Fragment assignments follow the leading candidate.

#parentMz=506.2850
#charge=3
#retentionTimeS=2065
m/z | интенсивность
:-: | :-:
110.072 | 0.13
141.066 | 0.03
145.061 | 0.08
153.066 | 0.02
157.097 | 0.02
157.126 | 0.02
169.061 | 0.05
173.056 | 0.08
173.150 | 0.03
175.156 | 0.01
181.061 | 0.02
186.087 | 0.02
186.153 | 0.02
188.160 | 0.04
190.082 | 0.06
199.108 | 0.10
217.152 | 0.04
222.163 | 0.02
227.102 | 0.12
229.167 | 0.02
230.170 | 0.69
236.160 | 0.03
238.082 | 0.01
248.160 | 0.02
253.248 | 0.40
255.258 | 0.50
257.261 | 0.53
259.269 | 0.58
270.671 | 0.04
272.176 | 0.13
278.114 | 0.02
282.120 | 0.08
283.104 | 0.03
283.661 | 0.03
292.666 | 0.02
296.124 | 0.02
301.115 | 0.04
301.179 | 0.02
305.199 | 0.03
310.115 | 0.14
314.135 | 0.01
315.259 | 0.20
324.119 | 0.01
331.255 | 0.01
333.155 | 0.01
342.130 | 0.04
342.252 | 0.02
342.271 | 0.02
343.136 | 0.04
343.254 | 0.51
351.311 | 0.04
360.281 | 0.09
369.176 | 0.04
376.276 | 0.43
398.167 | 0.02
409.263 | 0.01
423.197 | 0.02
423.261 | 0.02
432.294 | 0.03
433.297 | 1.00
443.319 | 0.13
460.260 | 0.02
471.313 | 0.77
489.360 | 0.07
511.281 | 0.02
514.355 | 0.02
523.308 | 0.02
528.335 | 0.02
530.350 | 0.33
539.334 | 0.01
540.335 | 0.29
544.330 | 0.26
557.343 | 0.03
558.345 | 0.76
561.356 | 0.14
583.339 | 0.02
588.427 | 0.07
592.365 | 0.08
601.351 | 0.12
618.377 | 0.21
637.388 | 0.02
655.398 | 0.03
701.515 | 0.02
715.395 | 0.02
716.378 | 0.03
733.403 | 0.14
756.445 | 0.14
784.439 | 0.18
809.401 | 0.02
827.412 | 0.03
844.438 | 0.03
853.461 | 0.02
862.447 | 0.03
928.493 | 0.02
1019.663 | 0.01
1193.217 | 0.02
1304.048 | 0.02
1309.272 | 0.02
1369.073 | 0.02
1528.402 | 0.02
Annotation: 376.28 [y1+]; 433.30 [y2+]; 217.15 [y2++]; 561.36 [y3+]; 618.38 [y4+]; 733.40 [y5+]; 862.45 [y6+]; 343.25 [b1+]; 471.31 [b2+]; 558.35 [b3+]; 655.40 [b4+]; 784.44 [b5+]; 544.33 [y3-NH3+]; 601.35 [y4-NH3+]; 301.18 [y4-NH3++]; 715.40 [y5-H2O+]; 716.38 [y5-NH3+]; 844.44 [y6-H2O+]; 540.34 [b3-H2O+]; 637.39 [b4-H2O+]; 315.26 [a1+]; 443.32 [a2+]; 530.35 [a3+]; 756.45 [a5+]; 145.06 [internal DG-CO]; 173.06 [internal DG]; 186.09 [internal GQ]; 199.11 [internal PE-CO]; 227.10 [internal PE]; 296.12 [internal SPE-H2O]; 301.12 [internal DGQ]; 314.14 [internal SPE]; 324.12 [internal PED-H2O]; 342.13 [internal PED]; 230.17 [whole tag]
Interpretation: [TMT6plex]-LQSPEDGQGK[TMT6plex]
Confidence: 99%
Elemental formula: C59[13C]8H111N15[15N]2O22 | Theoretical neutral mass: 1515.8299 Da | Matched intensity: 63% | Source protein: Cupin type-1 domain-containing protein (KIW84_032049, A0A9D4XTC5) | Position in protein: 237-246

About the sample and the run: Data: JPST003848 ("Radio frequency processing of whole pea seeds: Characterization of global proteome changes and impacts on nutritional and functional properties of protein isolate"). Origin (species): Lathyrus oleraceus subsp. oleraceus. Recorded for this sample: material: seed protein isolate. Proteins were cut into peptides with trypsin. Instrument: Q Exactive.